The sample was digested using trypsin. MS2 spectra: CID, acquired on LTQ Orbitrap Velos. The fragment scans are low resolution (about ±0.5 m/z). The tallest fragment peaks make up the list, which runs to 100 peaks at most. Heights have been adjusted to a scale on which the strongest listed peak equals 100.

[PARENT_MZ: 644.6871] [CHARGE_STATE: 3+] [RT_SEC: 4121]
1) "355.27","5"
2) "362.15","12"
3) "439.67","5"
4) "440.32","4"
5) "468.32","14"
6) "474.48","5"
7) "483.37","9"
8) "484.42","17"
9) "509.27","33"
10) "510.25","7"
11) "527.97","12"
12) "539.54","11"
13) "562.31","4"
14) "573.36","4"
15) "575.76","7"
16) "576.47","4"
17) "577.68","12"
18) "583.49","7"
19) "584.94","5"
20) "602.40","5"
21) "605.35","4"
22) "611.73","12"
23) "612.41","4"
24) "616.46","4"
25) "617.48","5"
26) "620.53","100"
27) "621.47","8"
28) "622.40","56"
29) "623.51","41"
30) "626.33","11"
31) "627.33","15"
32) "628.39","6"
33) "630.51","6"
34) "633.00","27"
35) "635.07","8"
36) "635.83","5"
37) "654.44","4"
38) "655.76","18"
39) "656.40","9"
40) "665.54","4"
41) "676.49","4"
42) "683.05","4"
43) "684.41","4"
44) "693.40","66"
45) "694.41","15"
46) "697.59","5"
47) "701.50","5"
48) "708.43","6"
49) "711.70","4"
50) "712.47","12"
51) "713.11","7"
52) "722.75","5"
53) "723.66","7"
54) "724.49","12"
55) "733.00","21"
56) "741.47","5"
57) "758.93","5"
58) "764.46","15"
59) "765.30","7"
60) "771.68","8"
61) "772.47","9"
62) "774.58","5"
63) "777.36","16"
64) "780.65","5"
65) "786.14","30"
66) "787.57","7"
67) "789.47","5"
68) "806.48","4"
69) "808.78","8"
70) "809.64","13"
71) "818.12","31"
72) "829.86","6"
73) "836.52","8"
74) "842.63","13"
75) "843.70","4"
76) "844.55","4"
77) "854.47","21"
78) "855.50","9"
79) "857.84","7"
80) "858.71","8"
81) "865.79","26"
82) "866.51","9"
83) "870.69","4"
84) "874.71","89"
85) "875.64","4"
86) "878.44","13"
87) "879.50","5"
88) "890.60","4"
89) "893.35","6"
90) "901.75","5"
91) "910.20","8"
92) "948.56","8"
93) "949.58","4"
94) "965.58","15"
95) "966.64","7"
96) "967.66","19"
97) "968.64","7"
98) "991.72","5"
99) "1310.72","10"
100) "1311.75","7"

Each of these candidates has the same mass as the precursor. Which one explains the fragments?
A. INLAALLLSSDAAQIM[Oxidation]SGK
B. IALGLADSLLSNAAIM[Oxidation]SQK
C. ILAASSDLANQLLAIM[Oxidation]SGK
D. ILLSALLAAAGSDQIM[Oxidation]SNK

B, i.e. IALGLADSLLSNAAIM[Oxidation]SQK. How many b and y ions does each candidate match? 4 for A, 23 for B, 6 for C and 4 for D.

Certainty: 99%
Ion assignments: 620.53 [b13++], 874.71 [y17++], 693.40 [y6], 622.40 [y5], 509.27 [y4], 818.12 [y16++], 786.14 [b16++], 854.47 [b9], 733.00 [y14++], 967.66 [b10], 655.76 [b14++], 484.42 [b10++], 694.41 [y6 isotope], 764.46 [y7], 965.58 [y9], 468.32 [b5], 878.44 [y8], 712.47 [b15++], 527.97 [b11++], 362.15 [y3], 539.54 [b6 or y10++], 1310.72 [b14], 483.37 [y9++], 855.50 [b9 isotope], 910.20 [y18++], 836.52 [b9-H2O], 968.64 [b10 isotope], 765.30 [y7 isotope], 1311.75 [b14 isotope], 510.25 [y4 isotope], 966.64 [y9 isotope], 355.27 [b4], 879.50 [y8 isotope], 741.47 [b8], 789.47 [y15++], 605.35 [y5-NH3], 654.44 [b7]